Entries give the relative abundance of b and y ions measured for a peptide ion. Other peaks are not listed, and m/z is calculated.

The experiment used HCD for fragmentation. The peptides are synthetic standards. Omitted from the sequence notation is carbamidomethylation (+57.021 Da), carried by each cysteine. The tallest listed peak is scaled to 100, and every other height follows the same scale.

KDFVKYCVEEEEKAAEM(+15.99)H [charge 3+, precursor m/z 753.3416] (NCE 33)
156.077   100 y1;
244.129   27 b2;
303.112   17 y2;
351.666   3 y6++;
391.198   12 b3;
416.187   1 y7++;
432.155   6 y3;
471.231   2 b7++;
480.708   1 y8++;
490.266   19 b4;
503.192   11 y4;
520.765   1 b8++;
545.229   2 y9++;
574.229   18 y5;
609.751   2 y10++;
618.361   10 b5;
649.808   3 b10++;
659.285   2 y11++;
702.324   8 y6;
714.329   1 b11++;
739.300   3 y12++;
781.424   4 b6;
820.832   4 y13++;
831.367   6 y7;
878.417   4 b14++;
884.879   4 y14++;
934.414   2 y15++;
941.455   4 b7;
960.409   4 y8;
978.456   3 b16++;
1040.523   4 b8;
1089.452   2 y9;
1169.566   3 b9;
1218.494   3 y10;
1298.609   2 b10

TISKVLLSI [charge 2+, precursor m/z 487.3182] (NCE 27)
132.102   29 y1;
215.139   33 b2;
219.134   60 y2;
302.171   2 b3;
321.713   1 b6++;
332.218   3 y3;
378.255   2 b7++;
421.771   1 b8++;
430.266   2 b4;
445.302   3 y4;
529.334   8 b5;
544.370   2 y5;
642.419   19 b6;
672.465   4 y6;
755.503   20 b7;
759.497   100 y7;
842.535   12 b8;
872.582   2 y8

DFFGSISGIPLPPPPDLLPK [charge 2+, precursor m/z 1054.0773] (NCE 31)
147.113   4 y1;
244.166   9 y2;
263.103   8 b2;
357.250   2 y3;
410.171   5 b3;
467.193   6 b4;
470.334   2 y4;
554.225   7 b5;
667.309   3 b6;
682.413   3 y6;
779.466   19 y7;
811.362   4 b8;
876.519   27 y8;
924.446   2 b9;
973.572   100 y9;
1086.656   3 y10;
1183.708   42 y11;
1296.793   1 y12;
1440.846   4 y14

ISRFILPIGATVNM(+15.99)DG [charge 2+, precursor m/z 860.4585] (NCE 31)
191.066   2 y2;
201.123   2 b2;
338.102   22 y3;
357.224   6 b3;
452.145   40 y4;
470.803   2 b8++;
499.313   4 b9++;
504.293   4 b4;
534.832   5 b10++;
551.213   8 y5;
585.356   7 b11++;
617.377   30 b5;
652.261   6 y6;
691.911   2 b13++;
723.298   2 y7;
730.461   100 b6;
765.429   7 b14++;
780.319   6 y8;
827.514   5 b7;
940.598   30 b8;
990.456   31 y10;
997.619   11 b9;
1068.656   24 b10;
1103.540   5 y11;
1169.704   16 b11;
1268.772   27 b12;
1382.815   12 b13

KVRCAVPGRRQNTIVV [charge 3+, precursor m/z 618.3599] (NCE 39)
118.086   45 y1;
217.155   63 y2;
228.171   9 b2;
308.173   22 b5++;
357.708   100 b6++;
384.272   21 b3;
512.795   11 b9++;
544.302   8 b4;
570.336   96 y10++;
590.846   16 b10++;
615.340   27 b5;
654.875   10 b11++;
655.389   18 y12++;
711.897   8 b12++;
714.408   60 b6;
735.404   45 y13++;
762.420   11 b13++;
811.461   17 b7;
818.962   16 b14++;
829.489   13 y7;
868.482   8 b8

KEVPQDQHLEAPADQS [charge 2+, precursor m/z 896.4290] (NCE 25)
234.108   10 y2;
258.145   2 b2;
349.135   6 y3;
357.213   56 b3;
481.738   1 b8++;
517.225   100 y5;
582.325   4 b5;
588.262   38 y6;
602.801   3 b10++;
638.320   13 b11++;
686.846   6 b12++;
697.352   25 b6;
717.305   8 y7;
718.326   11 y13++;
722.365   19 b13++;
767.860   8 y14++;
779.878   71 b14++;
825.410   9 b7;
830.389   8 y8;
832.382   2 y15++;
843.908   72 b15++;
962.469   13 b8;
967.448   7 y9;
1075.553   16 b9;
1095.506   10 y10;
1204.596   24 b10;
1210.533   3 y11;
1275.633   46 b11;
1435.645   17 y13;
1443.723   1 b13;
1558.750   2 b14

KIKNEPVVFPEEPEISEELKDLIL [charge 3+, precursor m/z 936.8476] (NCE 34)
132.102   45 y1;
242.186   36 b2;
245.186   58 y2;
355.713   11 b6++;
370.281   14 b3;
405.248   33 b7++;
454.782   22 b8++;
484.324   7 b4;
528.316   20 b9++;
576.842   11 b10++;
601.392   27 y5;
613.367   44 b5;
641.364   11 b11++;
705.885   17 b12++;
710.420   8 b6;
714.476   11 y6;
754.411   4 b13++;
809.488   35 b7;
818.933   5 b14++;
843.519   4 y7;
875.475   6 b15++;
877.459   4 y15++;
908.556   72 b8;
972.561   5 y8;
1055.625   100 b9;
1059.593   14 y9;
1104.575   3 b19++;
1172.677   3 y10;
1226.136   4 b21++;
1282.678   7 b22++

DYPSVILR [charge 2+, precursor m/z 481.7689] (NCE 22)
175.119   1 y1;
279.098   9 b2;
288.203   1 y2;
342.724   100 y6++;
376.150   1 b3;
401.287   2 y3;
424.255   1 y7++;
463.182   1 b4;
500.355   2 y4;
562.251   1 b5;
587.388   4 y5;
675.335   1 b6;
684.440   24 y6